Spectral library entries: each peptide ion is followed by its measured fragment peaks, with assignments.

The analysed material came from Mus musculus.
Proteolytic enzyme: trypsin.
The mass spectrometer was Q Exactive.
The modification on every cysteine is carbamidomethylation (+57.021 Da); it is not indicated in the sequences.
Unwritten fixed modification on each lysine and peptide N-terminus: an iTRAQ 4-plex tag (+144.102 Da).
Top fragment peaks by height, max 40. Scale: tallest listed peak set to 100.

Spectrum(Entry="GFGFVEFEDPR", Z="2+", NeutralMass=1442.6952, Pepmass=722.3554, msms=[
    (120.081,5,"immonium F"),
    (136.076,6),
    (145.108,7,"intact tag"),
    (158.092,4,"y1-NH3"),
    (169.097,4),
    (175.119,27,"y1"),
    (202.130,5,"b1"),
    (218.161,8),
    (246.156,19),
    (254.161,4,"y2-H2O"),
    (255.145,9,"y2-NH3"),
    (272.171,100,"y2"),
    (291.214,7),
    (321.204,4,"a2"),
    (349.199,5,"b2"),
    (378.247,5),
    (393.225,9),
    (406.220,12,"b3"),
    (416.262,4),
    (479.293,4),
    (494.273,8),
    (497.320,5),
    (515.329,4),
    (522.268,31),
    (525.293,16,"a4"),
    (553.289,22,"b4"),
    (579.291,4),
    (581.305,8),
    (591.290,65),
    (609.300,31),
    (609.369,4),
    (624.362,4,"a5"),
    (628.417,3),
    (652.359,9,"b5"),
    (676.379,3),
    (694.390,4),
    (704.375,8),
    (781.402,11,"b6"),
    (1172.538,3,"b9"),
    (1298.741,5)
])
Reliability: confident, 99%